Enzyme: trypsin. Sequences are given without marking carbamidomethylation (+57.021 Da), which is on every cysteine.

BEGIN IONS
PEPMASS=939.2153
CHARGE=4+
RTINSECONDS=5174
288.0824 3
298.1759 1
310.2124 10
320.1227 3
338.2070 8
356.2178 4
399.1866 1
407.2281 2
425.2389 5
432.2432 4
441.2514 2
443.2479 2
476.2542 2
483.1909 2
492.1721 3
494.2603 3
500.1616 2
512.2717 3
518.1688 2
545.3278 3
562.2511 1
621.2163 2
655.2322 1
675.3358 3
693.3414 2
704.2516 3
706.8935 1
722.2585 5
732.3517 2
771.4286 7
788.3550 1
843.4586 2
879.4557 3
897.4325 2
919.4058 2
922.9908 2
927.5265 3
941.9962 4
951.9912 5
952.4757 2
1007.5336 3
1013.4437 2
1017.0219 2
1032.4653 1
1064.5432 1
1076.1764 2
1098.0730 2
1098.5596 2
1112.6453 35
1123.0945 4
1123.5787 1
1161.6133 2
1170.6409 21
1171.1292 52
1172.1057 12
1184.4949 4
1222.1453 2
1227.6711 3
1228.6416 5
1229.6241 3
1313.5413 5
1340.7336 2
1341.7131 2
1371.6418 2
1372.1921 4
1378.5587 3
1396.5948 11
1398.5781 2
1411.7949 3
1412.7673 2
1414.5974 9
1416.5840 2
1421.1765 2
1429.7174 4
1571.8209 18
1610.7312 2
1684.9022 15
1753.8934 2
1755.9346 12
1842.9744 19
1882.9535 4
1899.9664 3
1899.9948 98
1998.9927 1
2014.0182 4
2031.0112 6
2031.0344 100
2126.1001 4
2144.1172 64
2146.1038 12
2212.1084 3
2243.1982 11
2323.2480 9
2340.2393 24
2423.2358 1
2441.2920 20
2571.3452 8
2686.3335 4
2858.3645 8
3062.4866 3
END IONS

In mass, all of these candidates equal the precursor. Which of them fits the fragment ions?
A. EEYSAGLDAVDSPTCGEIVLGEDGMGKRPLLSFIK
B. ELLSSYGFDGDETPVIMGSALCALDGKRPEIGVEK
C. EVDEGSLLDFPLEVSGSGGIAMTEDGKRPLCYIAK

The answer is B.

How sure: 99%
Marked peaks: internal DGD 288.0824 | internal TPV 298.1759 | internal PVI 310.2124 | internal GFD 320.1227 | b3-H2O 338.2070 | b3 356.2178 | b4-H2O 425.2389 | y4 432.2432 | internal PVIM 441.2514 | b4 443.2479 | internal YGFD 483.1909 | b5-H2O 512.2717 | y5 545.3278 | b6-H2O 675.3358 | b6 693.3414 | b7-H2O 732.3517 | y7 771.4286 | b8 897.4325 | y8 927.5265 | y18-NH3^2+ 941.9962 | y10 1112.6453 | y22-H2O^2+ 1161.6133 | y22^2+ 1170.6409 | b11 1184.4949 | y11 1227.6711 | b12 1313.5413 | y12 1340.7336 | b13-H2O 1396.5948 | y13 1411.7949 | b13 1414.5974 | y14 1571.8209 | b15 1610.7312 | y15 1684.9022 | y16 1755.9346 | y17 1842.9744 | y18-NH3 1882.9535 | y18 1899.9948 | y19-NH3 2014.0182 | y19 2031.0344 | y20-H2O 2126.1001 | y20 2144.1172 | y21 2243.1982 | y22-NH3 2323.2480 | y22 2340.2393 | y23 2441.2920 | b29-H2O 3062.4866